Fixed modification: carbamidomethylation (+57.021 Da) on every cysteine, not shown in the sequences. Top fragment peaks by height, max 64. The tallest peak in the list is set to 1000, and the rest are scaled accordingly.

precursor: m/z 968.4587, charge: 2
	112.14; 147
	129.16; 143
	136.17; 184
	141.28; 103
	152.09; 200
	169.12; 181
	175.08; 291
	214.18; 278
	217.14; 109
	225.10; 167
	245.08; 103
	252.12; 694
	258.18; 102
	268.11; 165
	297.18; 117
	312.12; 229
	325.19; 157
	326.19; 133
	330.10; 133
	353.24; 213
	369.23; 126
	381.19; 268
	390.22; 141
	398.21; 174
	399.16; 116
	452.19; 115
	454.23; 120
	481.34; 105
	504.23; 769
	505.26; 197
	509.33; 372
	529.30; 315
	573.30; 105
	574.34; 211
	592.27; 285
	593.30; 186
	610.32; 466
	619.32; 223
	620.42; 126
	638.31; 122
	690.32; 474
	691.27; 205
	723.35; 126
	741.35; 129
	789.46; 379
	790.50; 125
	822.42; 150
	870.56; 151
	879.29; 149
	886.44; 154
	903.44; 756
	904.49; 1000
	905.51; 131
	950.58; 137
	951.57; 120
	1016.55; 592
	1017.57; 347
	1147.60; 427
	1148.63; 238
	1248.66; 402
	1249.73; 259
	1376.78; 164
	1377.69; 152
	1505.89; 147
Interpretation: [+42.0106]-M[+15.9949]IQEQTMLNVADNSGAR, probable, 90%
Molecular formula: C77H130N24O30S2 | Theoretical neutral mass: 1934.8826 Da | Bonds covered: 12 of 16 | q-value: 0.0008 | Protein: Large ribosomal subunit protein uL14 (rplN, P0ADY5) | Position in protein: 1-17 | Taxon: Escherichia coli
Peak assignments:
- 175.08: y1
- 390.22: y4
- 504.23: y5
- 505.26: y5 isotope
- 574.34: y11^2
- 619.32: y6
- 690.32: y7
- 691.27: y7 isotope
- 789.46: y8
- 790.50: y8 isotope
- 886.44: y9-17
- 903.44: y9
- 1016.55: y10
- 1017.57: y10 isotope
- 1147.60: y11
- 1148.63: y11 isotope
- 1248.66: y12
- 1249.73: y12 isotope
- 1376.78: y13
- 1377.69: y13 isotope
- 1505.89: y14

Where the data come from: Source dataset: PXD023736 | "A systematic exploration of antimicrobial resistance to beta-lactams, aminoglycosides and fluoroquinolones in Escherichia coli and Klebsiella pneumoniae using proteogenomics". Sample: Escherichia coli. The sample: material: cell pellet; medium: Mueller-Hinton II broth; time: overnight culture. Peptides were generated by digestion with trypsin. The peptide ions were fragmented by HCD; the mass spectrometer was Orbitrap Fusion Lumos. Fragment tolerance: 0.5 m/z.